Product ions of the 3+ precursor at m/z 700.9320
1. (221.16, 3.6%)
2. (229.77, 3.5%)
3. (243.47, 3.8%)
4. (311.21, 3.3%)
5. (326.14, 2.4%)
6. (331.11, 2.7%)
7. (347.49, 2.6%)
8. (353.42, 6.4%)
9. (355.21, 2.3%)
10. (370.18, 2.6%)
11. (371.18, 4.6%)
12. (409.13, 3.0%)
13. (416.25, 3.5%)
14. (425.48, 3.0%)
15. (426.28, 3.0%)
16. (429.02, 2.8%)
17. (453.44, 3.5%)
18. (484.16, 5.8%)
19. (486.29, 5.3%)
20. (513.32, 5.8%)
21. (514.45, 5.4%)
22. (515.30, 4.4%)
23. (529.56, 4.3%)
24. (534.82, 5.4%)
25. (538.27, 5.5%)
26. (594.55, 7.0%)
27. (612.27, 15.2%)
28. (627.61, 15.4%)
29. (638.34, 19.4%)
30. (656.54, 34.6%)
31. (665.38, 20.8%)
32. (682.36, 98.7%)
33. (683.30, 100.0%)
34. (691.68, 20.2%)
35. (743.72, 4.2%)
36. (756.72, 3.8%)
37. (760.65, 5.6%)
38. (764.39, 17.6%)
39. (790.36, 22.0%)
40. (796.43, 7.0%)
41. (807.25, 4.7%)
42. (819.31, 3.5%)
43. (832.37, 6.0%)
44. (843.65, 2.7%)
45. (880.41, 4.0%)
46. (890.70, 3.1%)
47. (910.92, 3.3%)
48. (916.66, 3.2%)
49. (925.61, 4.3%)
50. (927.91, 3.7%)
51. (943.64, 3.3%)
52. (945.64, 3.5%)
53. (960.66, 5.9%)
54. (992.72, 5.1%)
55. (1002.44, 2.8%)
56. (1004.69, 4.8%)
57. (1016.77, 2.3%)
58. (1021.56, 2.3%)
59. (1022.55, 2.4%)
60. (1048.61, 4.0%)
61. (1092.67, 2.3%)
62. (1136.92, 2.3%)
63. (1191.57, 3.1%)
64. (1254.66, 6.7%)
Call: NFEMVDDDEAEDNDDEAK [low]
Neutral mass: 2099.774 Da
Peak labels:
1. (221.16, 3.6%) unknown
2. (229.77, 3.5%) unknown
3. (243.47, 3.8%) unknown
4. (311.21, 3.3%) unknown
5. (326.14, 2.4%) unknown
6. (331.11, 2.7%) unknown
7. (347.49, 2.6%) unknown
8. (353.42, 6.4%) unknown
9. (355.21, 2.3%) unknown
10. (370.18, 2.6%) unknown
11. (371.18, 4.6%) unknown
12. (409.13, 3.0%) unknown
13. (416.25, 3.5%) unknown
14. (425.48, 3.0%) unknown
15. (426.28, 3.0%) unknown
16. (429.02, 2.8%) unknown
17. (453.44, 3.5%) unknown
18. (484.16, 5.8%) unknown
19. (486.29, 5.3%) unknown
20. (513.32, 5.8%) unknown
21. (514.45, 5.4%) unknown
22. (515.30, 4.4%) unknown
23. (529.56, 4.3%) unknown
24. (534.82, 5.4%) unknown
25. (538.27, 5.5%) unknown
26. (594.55, 7.0%) unknown
27. (612.27, 15.2%) unknown
28. (627.61, 15.4%) unknown
29. (638.34, 19.4%) unknown
30. (656.54, 34.6%) unknown
31. (665.38, 20.8%) unknown
32. (682.36, 98.7%) unknown
33. (683.30, 100.0%) y12++
34. (691.68, 20.2%) unknown
35. (743.72, 4.2%) unknown
36. (756.72, 3.8%) unknown
37. (760.65, 5.6%) unknown
38. (764.39, 17.6%) unknown
39. (790.36, 22.0%) y14++
40. (796.43, 7.0%) unknown
41. (807.25, 4.7%) unknown
42. (819.31, 3.5%) unknown
43. (832.37, 6.0%) unknown
44. (843.65, 2.7%) unknown
45. (880.41, 4.0%) unknown
46. (890.70, 3.1%) unknown
47. (910.92, 3.3%) unknown
48. (916.66, 3.2%) unknown
49. (925.61, 4.3%) unknown
50. (927.91, 3.7%) unknown
51. (943.64, 3.3%) unknown
52. (945.64, 3.5%) unknown
53. (960.66, 5.9%) unknown
54. (992.72, 5.1%) unknown
55. (1002.44, 2.8%) unknown
56. (1004.69, 4.8%) unknown
57. (1016.77, 2.3%) unknown
58. (1021.56, 2.3%) unknown
59. (1022.55, 2.4%) unknown
60. (1048.61, 4.0%) unknown
61. (1092.67, 2.3%) unknown
62. (1136.92, 2.3%) unknown
63. (1191.57, 3.1%) unknown
64. (1254.66, 6.7%) unknown

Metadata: This sample is of Arabidopsis thaliana origin. The protease here was trypsin. Data acquired on LTQ Orbitrap Velos. MS2 resolution: low (0.5 m/z tolerance).